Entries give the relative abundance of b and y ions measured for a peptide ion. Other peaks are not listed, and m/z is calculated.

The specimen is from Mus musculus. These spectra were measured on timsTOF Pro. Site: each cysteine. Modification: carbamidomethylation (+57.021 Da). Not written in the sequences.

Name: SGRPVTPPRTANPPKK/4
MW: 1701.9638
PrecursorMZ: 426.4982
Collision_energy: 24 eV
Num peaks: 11
301.162 49 b3
372.261 35 y3
378.224 18 y7 2+
469.313 40 y4
497.283 73 b5
504.801 69 y9 2+
553.327 100 y10 2+
560.815 89 b11 2+
598.331 50 b6
603.851 50 y11 2+
617.836 60 b12 2+

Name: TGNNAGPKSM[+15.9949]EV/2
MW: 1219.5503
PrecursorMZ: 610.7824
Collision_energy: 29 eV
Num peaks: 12
394.164 51 y3
458.199 35 b5
481.196 47 y4
515.221 30 b6
609.291 100 y5
612.274 42 b7
706.344 50 y6
763.365 41 y7
827.401 27 b9
834.403 14 y8
974.436 8 b10
1062.488 26 y10

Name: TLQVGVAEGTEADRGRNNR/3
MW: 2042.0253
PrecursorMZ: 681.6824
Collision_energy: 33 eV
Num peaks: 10
343.198 57 b3
386.718 100 y6 2+
442.266 49 b4
559.306 44 y4
623.306 88 y11 2+
723.346 69 y13 2+
772.880 63 y14 2+
801.391 87 y15 2+
850.925 96 y16 2+
914.954 73 y17 2+

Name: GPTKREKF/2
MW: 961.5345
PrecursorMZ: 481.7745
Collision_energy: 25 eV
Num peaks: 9
384.224 32 b4
423.224 16 y3
540.325 26 b5
579.325 27 y4
669.368 13 b6
707.420 37 y5
797.463 24 b7
808.468 100 y6
905.520 39 y7

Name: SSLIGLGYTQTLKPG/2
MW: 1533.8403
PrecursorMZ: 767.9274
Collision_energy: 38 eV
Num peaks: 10
301.187 100 y3
401.239 40 b4
414.271 53 y4
458.261 53 b5
571.345 62 b6
628.366 28 b7
744.425 25 y7
907.488 13 y8
964.510 47 y9
1077.594 55 y10

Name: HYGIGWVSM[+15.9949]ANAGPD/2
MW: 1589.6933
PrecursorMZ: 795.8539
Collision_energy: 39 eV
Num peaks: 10
301.130 100 b2
359.156 90 y4
471.235 38 b4
473.199 86 y5
544.236 90 y6
714.336 98 b6
813.404 38 b7
877.372 94 y9
900.436 29 b8
1047.472 73 b9

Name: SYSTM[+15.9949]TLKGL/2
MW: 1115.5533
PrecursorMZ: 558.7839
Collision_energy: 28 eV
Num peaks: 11
317.218 23 y3
430.302 72 y4
439.182 63 b4
531.350 14 y5
586.218 6 b5
678.385 29 y6
687.265 34 b6
779.433 27 y7
800.349 29 b7
866.465 100 y8
985.466 14 b9

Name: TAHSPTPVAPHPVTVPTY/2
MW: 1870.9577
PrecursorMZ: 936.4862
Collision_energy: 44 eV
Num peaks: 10
310.151 86 b3
380.182 23 y3
397.183 52 b4
479.250 100 y4
494.236 54 b5
595.283 50 b6
791.405 42 b8
862.442 40 b9
1010.531 33 y9
1096.553 57 b11